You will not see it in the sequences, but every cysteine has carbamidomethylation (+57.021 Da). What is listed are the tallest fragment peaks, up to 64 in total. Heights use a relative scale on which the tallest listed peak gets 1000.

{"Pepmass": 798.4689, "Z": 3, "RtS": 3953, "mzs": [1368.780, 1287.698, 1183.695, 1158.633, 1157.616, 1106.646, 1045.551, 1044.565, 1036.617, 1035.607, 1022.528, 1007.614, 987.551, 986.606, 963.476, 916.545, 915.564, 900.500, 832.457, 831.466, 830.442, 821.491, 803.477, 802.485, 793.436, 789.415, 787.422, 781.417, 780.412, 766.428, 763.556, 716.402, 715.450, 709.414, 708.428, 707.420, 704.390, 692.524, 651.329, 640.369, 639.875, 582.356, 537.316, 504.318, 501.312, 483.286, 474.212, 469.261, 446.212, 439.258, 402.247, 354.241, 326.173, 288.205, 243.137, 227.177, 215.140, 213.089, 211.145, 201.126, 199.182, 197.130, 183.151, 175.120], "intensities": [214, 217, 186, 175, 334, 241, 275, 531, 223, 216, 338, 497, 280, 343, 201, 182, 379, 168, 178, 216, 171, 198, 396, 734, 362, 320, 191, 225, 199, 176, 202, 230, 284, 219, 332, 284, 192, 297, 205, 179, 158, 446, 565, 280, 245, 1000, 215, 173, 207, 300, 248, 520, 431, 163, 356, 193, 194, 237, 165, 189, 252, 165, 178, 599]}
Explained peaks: no ion series assigned
ID: unidentified

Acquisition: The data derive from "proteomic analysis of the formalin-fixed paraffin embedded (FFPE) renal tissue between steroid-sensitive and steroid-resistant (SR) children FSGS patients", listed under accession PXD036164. Organism(s): Homo sapiens. Experimental condition: material: kidney biopsy, formalin-fixed paraffin-embedded; clinical group: focal segmental glomerulosclerosis (children). Proteolysis: trypsin. Instrument = Q Exactive HF; fragmentation = HCD.